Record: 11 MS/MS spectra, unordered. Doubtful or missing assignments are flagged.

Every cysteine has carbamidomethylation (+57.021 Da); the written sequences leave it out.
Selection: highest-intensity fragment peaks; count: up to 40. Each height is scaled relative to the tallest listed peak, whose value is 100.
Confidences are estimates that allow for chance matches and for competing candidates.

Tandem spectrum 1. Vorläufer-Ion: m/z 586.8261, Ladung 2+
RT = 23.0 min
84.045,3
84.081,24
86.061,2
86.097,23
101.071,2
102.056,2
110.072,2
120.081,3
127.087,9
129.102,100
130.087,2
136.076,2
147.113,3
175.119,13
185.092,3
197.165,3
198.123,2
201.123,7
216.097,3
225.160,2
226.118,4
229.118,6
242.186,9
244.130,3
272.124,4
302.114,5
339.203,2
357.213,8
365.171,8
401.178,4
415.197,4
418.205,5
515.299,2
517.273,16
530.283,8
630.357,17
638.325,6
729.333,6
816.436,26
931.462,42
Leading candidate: IKDWILDNR
Posterior probability: 99%
Peaks accounted for: 931.462 (y7+); 816.436 (y6+); 84.081 (immonium K-NH3); 86.097 (immonium L/I); 630.357 (y5+); 517.273 (y4+); 175.119 (y1+); 242.186 (b2+); 530.283 (y8++); 357.213 (b3+); 201.123 (internal LD-CO); 229.118 (internal LD); 302.114 (internal DW); 415.197 (internal DWI); 244.130 (internal KD); 225.160 (b2-NH3+); 339.203 (b3-H2O+)

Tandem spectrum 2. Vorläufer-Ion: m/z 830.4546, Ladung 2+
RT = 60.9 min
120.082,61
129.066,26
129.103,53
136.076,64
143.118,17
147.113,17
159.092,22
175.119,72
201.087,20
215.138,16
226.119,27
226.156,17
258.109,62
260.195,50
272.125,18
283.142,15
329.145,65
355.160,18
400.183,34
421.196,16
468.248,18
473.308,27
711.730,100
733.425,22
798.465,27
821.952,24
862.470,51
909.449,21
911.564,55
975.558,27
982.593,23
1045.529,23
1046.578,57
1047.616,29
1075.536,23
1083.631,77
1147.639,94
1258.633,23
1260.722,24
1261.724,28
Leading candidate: GAEAALTALEM[Oxidation]INVIK
Posterior probability: 99%
Peaks accounted for: 1147.639 (y10+); 329.145 (b4+); 258.109 (b3+); 1046.578 (y9+); 129.103 (y1-H2O+); 862.470 (y7+); 260.195 (y2+); 400.183 (b5+); 1261.724 (y11+ 13C); 473.308 (y4+); 975.558 (y8+); 129.066 (b2+); 821.952 (precursor-NH3++); 1260.722 (y11+); 982.593 (y9-CH4SO+); 733.425 (y6+); 272.125 (internal AEA); 147.113 (y1+)

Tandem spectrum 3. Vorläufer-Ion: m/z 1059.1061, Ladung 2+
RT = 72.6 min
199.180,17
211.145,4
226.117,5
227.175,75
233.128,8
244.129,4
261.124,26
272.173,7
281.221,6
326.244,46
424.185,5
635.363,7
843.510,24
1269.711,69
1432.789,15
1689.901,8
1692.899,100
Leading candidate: LLVVPYYPLTDATLGNIVR
Posterior probability: 90%
Peaks accounted for: 1692.899 (y15+); 227.175 (b2+); 1269.711 (y12+); 326.244 (b3+); 261.124 (internal PY); 843.510 (y8+); 199.180 (a2+); 1432.789 (y13+); 233.128 (internal PY-CO); 635.363 (y12++); 424.185 (internal PYY); 211.145 (internal PL)

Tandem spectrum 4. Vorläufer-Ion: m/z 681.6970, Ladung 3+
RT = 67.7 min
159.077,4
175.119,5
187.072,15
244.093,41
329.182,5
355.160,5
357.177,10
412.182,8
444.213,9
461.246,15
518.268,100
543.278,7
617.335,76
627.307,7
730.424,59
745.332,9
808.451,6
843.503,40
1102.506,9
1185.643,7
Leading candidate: DAGLSVSDIQDVILVGGQTR
Posterior probability: 99%
Peaks accounted for: 518.268 (y5+); 617.335 (y6+); 730.424 (y7+); 244.093 (b3+); 843.503 (y8+); 187.072 (b2+); 461.246 (y4+); 357.177 (b4+); 444.213 (b5+); 745.332 (b8+); 1185.643 (y11+); 543.278 (b6+); 175.119 (y1+); 329.182 (a4+); 159.077 (a2+)

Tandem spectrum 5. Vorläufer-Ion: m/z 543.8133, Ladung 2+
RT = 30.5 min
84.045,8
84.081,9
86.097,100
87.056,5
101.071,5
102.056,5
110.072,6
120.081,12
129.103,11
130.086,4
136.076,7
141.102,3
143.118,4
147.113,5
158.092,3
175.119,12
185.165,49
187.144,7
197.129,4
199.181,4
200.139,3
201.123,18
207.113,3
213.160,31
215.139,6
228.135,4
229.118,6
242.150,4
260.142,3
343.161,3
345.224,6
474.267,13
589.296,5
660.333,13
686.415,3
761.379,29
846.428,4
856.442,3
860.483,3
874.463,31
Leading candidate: LVITADEGLR
Posterior probability: 99%
Peaks accounted for: 86.097 (immonium L/I); 185.165 (a2+); 874.463 (y8+); 213.160 (b2+); 761.379 (y7+); 660.333 (y6+); 474.267 (y4+); 175.119 (y1+); 84.045 (immonium E-H2O); 187.144 (internal IT-CO); 345.224 (y3+); 215.139 (internal IT); 102.056 (immonium E); 589.296 (y5+); 197.129 (internal IT-H2O); 158.092 (y1-NH3+)

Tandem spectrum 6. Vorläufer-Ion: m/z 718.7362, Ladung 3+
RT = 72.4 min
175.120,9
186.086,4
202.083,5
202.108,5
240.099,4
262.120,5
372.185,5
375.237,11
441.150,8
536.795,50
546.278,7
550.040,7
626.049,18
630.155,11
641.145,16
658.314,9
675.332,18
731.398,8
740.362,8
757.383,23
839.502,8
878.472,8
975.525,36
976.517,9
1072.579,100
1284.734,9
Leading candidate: NSGLASQVIVLPPFQIDLSR
Posterior probability: 99%
Peaks accounted for: 1072.579 (y9+); 536.795 (y9++); 975.525 (y8+); 757.383 (b8+); 375.237 (y3+); 658.314 (b7+); 1284.734 (y11+); 175.120 (y1+); 731.398 (y6+); 878.472 (y7+); 740.362 (b8-NH3+); 202.083 (b2+); 372.185 (b4+)

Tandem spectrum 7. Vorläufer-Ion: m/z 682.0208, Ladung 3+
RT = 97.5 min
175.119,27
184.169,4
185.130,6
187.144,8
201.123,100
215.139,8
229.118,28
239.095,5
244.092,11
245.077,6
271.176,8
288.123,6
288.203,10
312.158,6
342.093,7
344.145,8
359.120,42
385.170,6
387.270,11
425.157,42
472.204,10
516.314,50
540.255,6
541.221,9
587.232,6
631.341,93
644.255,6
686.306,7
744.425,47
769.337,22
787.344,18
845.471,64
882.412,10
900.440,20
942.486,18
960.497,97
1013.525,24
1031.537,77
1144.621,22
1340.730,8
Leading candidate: DIDQDVTLLADTLDEVLR
Posterior probability: 99%
Peaks accounted for: 201.123 (a2+); 960.497 (y8+); 631.341 (y5+); 1031.537 (y9+); 845.471 (y7+); 516.314 (y4+); 744.425 (y6+); 359.120 (internal DQD); 229.118 (b2+); 175.119 (y1+); 1013.525 (b9+); 1144.621 (y10+); 769.337 (b7-H2O+); 900.440 (b8+); 942.486 (y8-H2O+); 787.344 (b7+); 387.270 (y3+); 244.092 (internal DQ); 288.203 (y2+); 472.204 (b4+); 271.176 (y2-NH3+); 187.144 (internal TL-CO); 215.139 (internal TL); 344.145 (b3+); 686.306 (b6+); 587.232 (b5+); 185.130 (internal LA); 245.077 (internal DE)

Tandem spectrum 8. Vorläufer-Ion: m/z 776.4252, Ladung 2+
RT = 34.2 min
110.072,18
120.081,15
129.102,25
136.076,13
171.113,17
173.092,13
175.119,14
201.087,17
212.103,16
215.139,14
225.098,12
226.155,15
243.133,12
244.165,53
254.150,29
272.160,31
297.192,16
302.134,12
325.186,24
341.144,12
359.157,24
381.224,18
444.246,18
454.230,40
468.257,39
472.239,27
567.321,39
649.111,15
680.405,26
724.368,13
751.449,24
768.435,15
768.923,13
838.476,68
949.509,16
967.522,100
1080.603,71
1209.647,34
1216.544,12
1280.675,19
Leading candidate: LGTAEIESALVSHPK
Posterior probability: 99%
Peaks accounted for: 967.522 (y9+); 1080.603 (y10+); 838.476 (y8+); 244.165 (y2+); 454.230 (b5-H2O+); 567.321 (y5+); 468.257 (y4+); 1209.647 (y11+); 272.160 (b3+); 254.150 (b3-H2O+); 472.239 (b5+); 680.405 (y6+); 129.102 (y1-H2O+); 359.157 (internal GTAE); 751.449 (y7+); 325.186 (b4-H2O+); 1280.675 (y12+); 110.072 (immonium H); 444.246 (a5+); 381.224 (y3+); 201.087 (internal AE); 171.113 (b2+); 949.509 (y9-H2O+); 226.155 (y2-H2O+); 215.139 (internal EI-CO); 173.092 (internal TA); 225.098 (internal SH); 302.134 (internal TAE); 243.133 (internal EI)

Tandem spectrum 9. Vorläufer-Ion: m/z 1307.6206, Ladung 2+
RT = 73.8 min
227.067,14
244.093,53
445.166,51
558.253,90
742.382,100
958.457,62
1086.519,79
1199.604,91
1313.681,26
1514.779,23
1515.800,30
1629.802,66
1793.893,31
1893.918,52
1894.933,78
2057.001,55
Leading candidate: DQSNIYTYDTTLLQTDYSGLFR
Posterior probability: 90%
Peaks accounted for: 742.382 (y6+); 1199.604 (y10+); 558.253 (b5+); 1086.519 (y9+); 1894.933 (y16+ 13C); 1629.802 (y14+); 958.457 (y8+); 2057.001 (y17+); 244.093 (b2+); 1893.918 (y16+); 445.166 (b4+); 1514.779 (y13+); 227.067 (b2-NH3+)

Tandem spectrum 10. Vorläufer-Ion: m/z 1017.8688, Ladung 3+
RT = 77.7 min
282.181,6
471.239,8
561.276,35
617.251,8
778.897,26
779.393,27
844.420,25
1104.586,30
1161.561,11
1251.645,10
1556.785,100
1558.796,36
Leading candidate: LPTDNFGVPLAGSLIPWIDKQLDNGQSR
Posterior probability: 60%
Peaks accounted for: 1556.785 (y13+); 561.276 (y5+); 1104.586 (y20++); 779.393 (y13++ 13C); 778.897 (y13++); 844.420 (b8+); 1251.645 (b13-H2O+); 282.181 (internal PLA)

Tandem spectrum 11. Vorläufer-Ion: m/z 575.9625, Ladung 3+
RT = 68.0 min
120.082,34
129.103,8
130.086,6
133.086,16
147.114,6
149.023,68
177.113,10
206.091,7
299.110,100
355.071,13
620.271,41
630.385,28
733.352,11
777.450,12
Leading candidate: KGDGFDLTDFLEQLK
Posterior probability: 90%
Peaks accounted for: 620.271 (b6+); 120.082 (immonium F); 630.385 (y5+); 777.450 (y6+); 733.352 (b7+); 129.103 (y1-H2O+); 147.114 (y1+); 130.086 (y1-NH3+)

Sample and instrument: The peptides result from digestion with trypsin. Data were collected with HCD fragmentation on Q Exactive HF.